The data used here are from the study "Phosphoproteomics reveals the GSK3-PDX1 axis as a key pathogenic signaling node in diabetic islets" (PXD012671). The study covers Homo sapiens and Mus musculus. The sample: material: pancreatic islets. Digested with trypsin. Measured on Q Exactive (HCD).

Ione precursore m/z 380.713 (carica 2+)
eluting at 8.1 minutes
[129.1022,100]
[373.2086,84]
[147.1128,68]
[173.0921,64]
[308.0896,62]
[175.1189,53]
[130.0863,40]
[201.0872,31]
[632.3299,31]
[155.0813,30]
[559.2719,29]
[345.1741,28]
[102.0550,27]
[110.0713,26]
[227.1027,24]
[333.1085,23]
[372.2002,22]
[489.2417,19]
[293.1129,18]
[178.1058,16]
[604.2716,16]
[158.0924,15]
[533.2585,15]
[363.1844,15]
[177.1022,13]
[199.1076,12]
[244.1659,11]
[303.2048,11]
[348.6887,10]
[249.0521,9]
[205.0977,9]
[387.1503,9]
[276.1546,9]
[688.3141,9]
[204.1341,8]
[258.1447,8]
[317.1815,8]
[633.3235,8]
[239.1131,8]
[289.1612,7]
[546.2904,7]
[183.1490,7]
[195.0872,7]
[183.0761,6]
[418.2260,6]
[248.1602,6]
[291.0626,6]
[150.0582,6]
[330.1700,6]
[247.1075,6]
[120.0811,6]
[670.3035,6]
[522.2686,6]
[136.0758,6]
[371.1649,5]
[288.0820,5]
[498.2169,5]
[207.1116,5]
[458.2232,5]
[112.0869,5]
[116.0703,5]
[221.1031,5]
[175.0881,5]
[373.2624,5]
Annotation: y1 +K = 147.1128; y3 +GV = 303.2048; y4 +D = 418.2260; y5 +D = 533.2585; y6 +V = 632.3299; b4 = 458.2232; y1-H2O = 129.1022; y1-NH3 = 130.0863; b4-NH3++ = 221.1031; b5-NH3 = 498.2169; prec-NH3++ = 372.2002
Peptide call: KVDDGVK
Confidence: 99%
Could also be: none
PTMs: none | Elemental formula: C32H57N9O12 | Bond coverage: 5 of 6 | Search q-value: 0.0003